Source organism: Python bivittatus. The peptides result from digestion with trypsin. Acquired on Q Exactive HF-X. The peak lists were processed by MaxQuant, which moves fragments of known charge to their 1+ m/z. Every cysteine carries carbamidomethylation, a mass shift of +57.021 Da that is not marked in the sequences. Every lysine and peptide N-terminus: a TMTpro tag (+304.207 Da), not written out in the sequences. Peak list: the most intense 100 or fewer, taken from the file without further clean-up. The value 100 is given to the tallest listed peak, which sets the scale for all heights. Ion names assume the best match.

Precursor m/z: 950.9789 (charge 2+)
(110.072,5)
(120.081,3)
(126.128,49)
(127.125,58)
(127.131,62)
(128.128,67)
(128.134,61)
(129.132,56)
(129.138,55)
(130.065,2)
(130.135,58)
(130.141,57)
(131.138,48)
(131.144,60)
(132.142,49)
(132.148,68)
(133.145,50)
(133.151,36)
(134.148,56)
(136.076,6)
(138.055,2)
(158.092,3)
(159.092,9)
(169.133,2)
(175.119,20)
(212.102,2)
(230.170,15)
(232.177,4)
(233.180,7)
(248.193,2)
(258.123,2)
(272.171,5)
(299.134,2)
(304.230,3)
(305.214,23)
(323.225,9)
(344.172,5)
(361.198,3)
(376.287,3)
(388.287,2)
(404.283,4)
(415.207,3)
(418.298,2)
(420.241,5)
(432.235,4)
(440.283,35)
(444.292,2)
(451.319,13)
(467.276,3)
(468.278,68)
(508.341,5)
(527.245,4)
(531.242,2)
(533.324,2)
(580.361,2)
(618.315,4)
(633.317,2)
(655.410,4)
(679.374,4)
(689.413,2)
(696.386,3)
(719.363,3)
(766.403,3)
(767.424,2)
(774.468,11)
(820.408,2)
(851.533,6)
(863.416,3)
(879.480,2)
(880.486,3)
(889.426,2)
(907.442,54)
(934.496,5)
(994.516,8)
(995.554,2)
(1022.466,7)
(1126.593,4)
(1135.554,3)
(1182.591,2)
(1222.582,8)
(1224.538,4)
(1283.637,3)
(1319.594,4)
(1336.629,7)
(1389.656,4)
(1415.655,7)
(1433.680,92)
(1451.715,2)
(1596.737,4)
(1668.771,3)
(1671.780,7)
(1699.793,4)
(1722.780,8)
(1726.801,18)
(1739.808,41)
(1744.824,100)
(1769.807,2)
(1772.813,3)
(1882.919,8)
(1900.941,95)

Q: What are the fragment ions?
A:
y1 +R: 175.12
y2 +W: 361.20
y3 +A: 432.24
y4 +W: 618.32
y5 +T: 719.36
y6 +T: 820.41
y7 +S: 907.44
y8 +D: 1022.47
y9 +L: 1135.55
y10 +S: 1222.58
y11 +N: 1336.63
y12 +P: 1433.68
b1 +Y: 468.28
b3 +PN: 679.37
b4 +S: 766.40
b5 +L: 879.48
b6 +D: 994.52
b8 +ST: 1182.59
b9 +T: 1283.64
y1-NH3: 158.09
y2-NH3: 344.17
y3-NH3: 415.21
y7-H2O: 889.43
y11-NH3: 1319.59
y12-H2O: 1415.66
b10-H2O: 1451.72
a1: 440.28
prec: 1900.94
int. PN: 212.10
int. WA: 258.12
int. PNS: 299.13
int. PNSLD: 527.25
imm Y: 136.08
imm W: 159.09
cleaved tag: 305.21
reporter: 126.13
reporter: 127.13
reporter: 127.13
reporter: 128.13
reporter: 128.13
reporter: 129.13
reporter: 129.14
reporter: 130.14
reporter: 130.14
reporter: 131.14
reporter: 131.14
reporter: 132.14
reporter: 132.15
reporter: 133.15
reporter: 133.15
reporter: 134.15

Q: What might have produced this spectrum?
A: YPNSLDSTTWAWR, 0.99

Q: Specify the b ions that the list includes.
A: b1, b3, b4, b5, b6, b8 and b9.

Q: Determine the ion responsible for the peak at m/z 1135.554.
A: m/z 1135.554 corresponds to y9, i.e. the last 9 residues (LDSTTWAWR), charge 1+.